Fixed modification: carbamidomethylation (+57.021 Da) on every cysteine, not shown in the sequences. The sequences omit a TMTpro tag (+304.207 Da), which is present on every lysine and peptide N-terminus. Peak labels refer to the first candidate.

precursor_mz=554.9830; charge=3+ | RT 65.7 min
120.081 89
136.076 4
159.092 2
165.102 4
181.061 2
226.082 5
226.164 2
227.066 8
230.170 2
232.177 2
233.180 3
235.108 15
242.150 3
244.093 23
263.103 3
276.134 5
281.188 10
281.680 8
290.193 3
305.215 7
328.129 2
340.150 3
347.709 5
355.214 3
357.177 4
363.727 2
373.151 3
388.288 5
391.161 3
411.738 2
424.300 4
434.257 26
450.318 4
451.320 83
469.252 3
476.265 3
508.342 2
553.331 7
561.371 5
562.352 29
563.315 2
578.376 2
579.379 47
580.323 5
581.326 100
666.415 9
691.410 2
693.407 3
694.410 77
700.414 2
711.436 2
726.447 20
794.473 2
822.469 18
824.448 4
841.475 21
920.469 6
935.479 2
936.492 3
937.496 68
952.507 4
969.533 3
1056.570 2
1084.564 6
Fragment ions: y1 (451.32), y1 2+ (226.16), y2 (579.38), y2 2+ (290.19), y3 (726.45), y3 2+ (363.73), y4 (841.48), y5 (969.53), b1 (434.26), b2 (581.33), b3 (694.41), b4 (822.47), b5 (937.50), b6 (1084.56), y2-H2O (561.37), y2-NH3 (562.35), y2-NH3 2+ (281.68), y3-NH3 2+ (355.21), y4-NH3 (824.45), y5-NH3 (952.51), y5-H2O 2+ (476.27), b2-H2O (563.32), b5-NH3 (920.47), a2 (553.33), a3 (666.42), a4 (794.47), a6 (1056.57), int(DF-CO) (235.11), int(IQ) (242.15), int(QD) (244.09), int(DF) (263.10), int(FQ) (276.13), int(IQD) (357.18), int(QDF) (391.16), immonium F (120.08), cleaved tag (305.22)
Hits: {"EFIQDFQK": 0.99}
Molecular formula: C65[13C]14H121N13[15N]4O21; Calculated monoisotopic mass: 1661.9274 Da; Precursor mass error: -0.1 ppm; Matched intensity: 88%; Bond coverage: 7 of 7; Species: Mus musculus

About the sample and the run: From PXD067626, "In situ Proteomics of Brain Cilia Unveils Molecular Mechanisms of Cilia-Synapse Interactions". Sample source (organism): Mus musculus. Conditions of this sample: extract: streptavidin-enriched biotinylated proteins; fraction: fraction 7. Protease used: trypsin. Fragmentation used: HCD.